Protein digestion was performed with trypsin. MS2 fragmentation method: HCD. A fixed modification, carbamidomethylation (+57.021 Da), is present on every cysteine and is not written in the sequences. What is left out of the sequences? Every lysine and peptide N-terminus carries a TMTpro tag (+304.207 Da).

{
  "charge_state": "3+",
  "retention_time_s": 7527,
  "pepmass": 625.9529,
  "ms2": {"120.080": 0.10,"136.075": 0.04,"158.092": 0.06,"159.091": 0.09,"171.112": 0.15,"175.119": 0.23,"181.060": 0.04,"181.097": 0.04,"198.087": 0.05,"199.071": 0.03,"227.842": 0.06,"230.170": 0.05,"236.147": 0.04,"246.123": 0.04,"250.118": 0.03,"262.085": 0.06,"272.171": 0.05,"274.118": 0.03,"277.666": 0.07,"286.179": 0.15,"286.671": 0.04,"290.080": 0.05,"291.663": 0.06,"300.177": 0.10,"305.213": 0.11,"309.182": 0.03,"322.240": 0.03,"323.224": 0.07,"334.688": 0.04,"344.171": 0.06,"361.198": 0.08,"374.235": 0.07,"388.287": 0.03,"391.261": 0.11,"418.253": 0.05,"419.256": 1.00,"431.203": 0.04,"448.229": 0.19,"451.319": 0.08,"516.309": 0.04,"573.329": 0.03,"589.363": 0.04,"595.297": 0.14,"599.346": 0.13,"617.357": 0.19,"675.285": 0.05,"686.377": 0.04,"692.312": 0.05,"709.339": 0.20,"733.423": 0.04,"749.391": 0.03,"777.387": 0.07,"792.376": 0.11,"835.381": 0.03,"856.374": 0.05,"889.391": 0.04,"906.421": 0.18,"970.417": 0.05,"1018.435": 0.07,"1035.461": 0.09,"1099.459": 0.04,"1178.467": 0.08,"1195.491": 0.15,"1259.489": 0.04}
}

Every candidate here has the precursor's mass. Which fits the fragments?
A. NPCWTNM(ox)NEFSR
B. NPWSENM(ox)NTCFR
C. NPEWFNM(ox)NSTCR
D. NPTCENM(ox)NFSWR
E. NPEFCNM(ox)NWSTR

Option D: NPTCENM(ox)NFSWR.

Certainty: 0.99
Labelled peaks:
immonium F	120.080
y1-NH3	158.092
immonium W	159.091
y1	175.119
internal SW-CO	246.123
internal TC	262.085
internal SW	274.118
internal CE	290.080
cleaved tag	305.213
y2-NH3	344.171
y2	361.198
a1	391.261
b1	419.256
y3-NH3	431.203
y3	448.229
b2	516.309
a3	589.363
y4	595.297
b3-H2O	599.346
b3	617.357
y5-NH3	692.312
y5	709.339
a4	749.391
b4	777.387
y6-CH4SO	792.376
y6	856.374
b5	906.421
y7	970.417
y8-CH4SO	1035.461
y8	1099.459
y9-CH4SO	1195.491
y9	1259.489